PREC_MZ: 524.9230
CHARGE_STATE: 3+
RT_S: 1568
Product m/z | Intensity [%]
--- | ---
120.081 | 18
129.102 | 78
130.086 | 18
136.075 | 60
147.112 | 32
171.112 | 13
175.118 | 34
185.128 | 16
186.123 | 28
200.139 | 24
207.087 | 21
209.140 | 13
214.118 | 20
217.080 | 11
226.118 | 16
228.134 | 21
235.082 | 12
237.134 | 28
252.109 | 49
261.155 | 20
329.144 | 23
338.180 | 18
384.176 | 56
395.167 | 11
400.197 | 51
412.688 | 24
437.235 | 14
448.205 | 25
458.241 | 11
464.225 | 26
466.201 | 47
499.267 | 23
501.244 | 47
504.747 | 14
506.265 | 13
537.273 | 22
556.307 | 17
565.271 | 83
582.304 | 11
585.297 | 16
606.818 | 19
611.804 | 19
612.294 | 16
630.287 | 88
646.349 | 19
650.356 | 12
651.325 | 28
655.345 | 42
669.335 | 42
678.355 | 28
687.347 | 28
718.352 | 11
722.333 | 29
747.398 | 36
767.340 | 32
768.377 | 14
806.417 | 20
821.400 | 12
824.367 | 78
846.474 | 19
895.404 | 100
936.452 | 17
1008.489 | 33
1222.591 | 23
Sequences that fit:
1. HNVDVLAGHEYYR (99%)
Mods: none
Molecular formula: C70H101N21O21
Mass error: -0.6 ppm
Backbone bonds with an ion: 12 of 12
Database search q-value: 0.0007
Interpreted peaks: 175.12 y1; 338.18 y2; 501.24 y3; 630.29 y4; 767.34 y5; 384.18 y5++; 824.37 y6; 412.69 y6++; 895.40 y7; 448.21 y7++; 1008.49 y8; 504.75 y8++; 1222.59 y10; 718.35 y12++; 252.11 b2; 466.20 b4; 565.27 b5; 678.36 b6; 806.42 b8; 235.08 b2-NH3; 537.27 a5; 650.36 a6; 185.13 internal LA; 186.12 internal NV-CO; 214.12 internal NV; 329.14 internal NVD; 395.17 internal AGHE; 136.08 imm. Y

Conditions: Proteins were digested with trypsin. Data were collected with HCD fragmentation on Q Exactive HF.